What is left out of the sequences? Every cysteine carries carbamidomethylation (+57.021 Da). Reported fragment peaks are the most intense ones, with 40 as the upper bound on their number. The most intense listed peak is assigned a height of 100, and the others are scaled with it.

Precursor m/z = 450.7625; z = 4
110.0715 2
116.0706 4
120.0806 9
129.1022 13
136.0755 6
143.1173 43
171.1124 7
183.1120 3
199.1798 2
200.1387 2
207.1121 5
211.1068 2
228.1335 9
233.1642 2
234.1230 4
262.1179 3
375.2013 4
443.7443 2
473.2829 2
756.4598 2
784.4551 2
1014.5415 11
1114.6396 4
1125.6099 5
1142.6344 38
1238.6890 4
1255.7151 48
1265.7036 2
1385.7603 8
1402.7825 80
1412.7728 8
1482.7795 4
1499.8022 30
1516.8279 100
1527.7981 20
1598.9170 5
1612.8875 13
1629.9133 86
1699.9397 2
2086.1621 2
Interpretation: GLINFIKQQREARVQ
ID confidence: secure
Competing matches: none in contention
Bond coverage: 8 of 14
Measured neutral mass: 1799.021 Da
Interpreted peaks:
110.0715 2 none
116.0706 4 none
120.0806 9 Imm-F
129.1022 13 none
136.0755 6 none
143.1173 43 a2
171.1124 7 b2
183.1120 3 none
199.1798 2 none
200.1387 2 none
207.1121 5 none
211.1068 2 none
228.1335 9 y2-H2O
233.1642 2 none
234.1230 4 internal-NF-CO
262.1179 3 internal-NF
375.2013 4 internal-INF
443.7443 2 y7++
473.2829 2 y4
756.4598 2 none
784.4551 2 none
1014.5415 11 y8
1114.6396 4 none
1125.6099 5 y9-NH3
1142.6344 38 y9
1238.6890 4 y10-NH3
1255.7151 48 y10
1265.7036 2 none
1385.7603 8 y11-NH3
1402.7825 80 y11
1412.7728 8 none
1482.7795 4 none
1499.8022 30 y12-NH3
1516.8279 100 y12
1527.7981 20 none
1598.9170 5 none
1612.8875 13 y13-NH3
1629.9133 86 y13
1699.9397 2 none
2086.1621 2 none

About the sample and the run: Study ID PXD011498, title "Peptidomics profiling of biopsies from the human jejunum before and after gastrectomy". The specimen is from Homo sapiens. Measurement was carried out with no protease digestion. Source instrument: Q Exactive.